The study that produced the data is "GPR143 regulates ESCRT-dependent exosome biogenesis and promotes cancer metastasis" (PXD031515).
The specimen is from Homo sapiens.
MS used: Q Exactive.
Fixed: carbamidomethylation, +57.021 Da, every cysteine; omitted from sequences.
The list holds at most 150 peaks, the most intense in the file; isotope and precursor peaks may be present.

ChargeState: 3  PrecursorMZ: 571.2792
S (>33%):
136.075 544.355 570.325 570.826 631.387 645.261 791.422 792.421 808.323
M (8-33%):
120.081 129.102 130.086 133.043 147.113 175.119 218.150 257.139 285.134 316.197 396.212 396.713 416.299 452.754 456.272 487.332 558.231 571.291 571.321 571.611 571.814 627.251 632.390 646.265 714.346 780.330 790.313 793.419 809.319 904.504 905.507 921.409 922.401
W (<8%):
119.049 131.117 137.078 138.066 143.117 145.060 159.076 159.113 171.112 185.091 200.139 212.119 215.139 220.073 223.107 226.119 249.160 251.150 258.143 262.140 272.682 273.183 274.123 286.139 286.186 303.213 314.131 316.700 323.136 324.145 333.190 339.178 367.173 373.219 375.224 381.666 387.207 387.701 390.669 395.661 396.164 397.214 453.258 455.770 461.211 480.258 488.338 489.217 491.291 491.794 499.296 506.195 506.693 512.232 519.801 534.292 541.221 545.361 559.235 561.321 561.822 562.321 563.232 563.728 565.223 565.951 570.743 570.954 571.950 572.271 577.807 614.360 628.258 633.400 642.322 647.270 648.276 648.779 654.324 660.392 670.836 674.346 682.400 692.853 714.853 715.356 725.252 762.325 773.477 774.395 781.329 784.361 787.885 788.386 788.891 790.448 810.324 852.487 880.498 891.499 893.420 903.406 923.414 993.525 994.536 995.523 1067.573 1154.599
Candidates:
1) HFSGESYLCSGALKR (prob. 99%)
Modifications: only the fixed ones
Theoretical neutral mass: 1710.8148 Da
Organism: Homo sapiens
Order not fixed by the main ion series: none
Labelled peaks: 120.081 immonium F, 133.043 immonium C(cam), 136.075 immonium Y, 137.078 immonium Y iso1, 145.060 internal SG, 175.119 y1, 200.139 y3-NH3²⁺, 257.139 a2, 258.143 a2 iso1, 272.682 y5²⁺, 273.183 y5²⁺ iso1, 274.123 internal LC, 285.134 b2, 286.139 b2 iso1, 286.186 y2-NH3, 303.213 y2, 314.131 b6-H2O²⁺, 316.197 y6²⁺, 316.700 y6²⁺ iso1, 323.136 b6²⁺, 387.207 y7-H2O²⁺, 387.701 y7-NH3²⁺, 395.661 b7-H2O²⁺, 396.164 b7-H2O²⁺ iso1, 396.212 y7²⁺, 396.713 y7²⁺ iso1, 397.214 y7²⁺ iso2, 416.299 y3, 452.754 y8²⁺, 453.258 y8²⁺ iso1, 461.211 b8²⁺, 487.332 y4, 488.338 y4 iso1, 534.292 y9²⁺, 541.221 b9²⁺, 544.355 y5, 545.361 y5 iso1, 558.231 b5, 559.235 b5 iso1, 577.807 y10²⁺, 614.360 y6-NH3, 627.251 b6-H2O, 628.258 b6-H2O iso1, 631.387 y6, 632.390 y6 iso1, 633.400 y6 iso2, 642.322 y11²⁺, 645.261 b6, 646.265 b6 iso1, 647.270 b6 iso2, 670.836 y12²⁺, 714.346 y13²⁺, 714.853 y13²⁺ iso1, 715.356 y13²⁺ iso2, 774.395 y7-NH3, 780.330 a7, 781.329 a7 iso1, 787.885 y14²⁺, 788.386 y14²⁺ iso1, 788.891 y14²⁺ iso2, 790.313 b7-H2O, 791.422 y7, 792.421 y7 iso1, 793.419 y7 iso2, 808.323 b7, 809.319 b7 iso1, 810.324 b7 iso2, 893.420 a8, 903.406 b8-H2O, 904.504 y8, 905.507 y8 iso1, 921.409 b8, 922.401 b8 iso1, 923.414 b8 iso2, 1067.573 y9, 1154.599 y10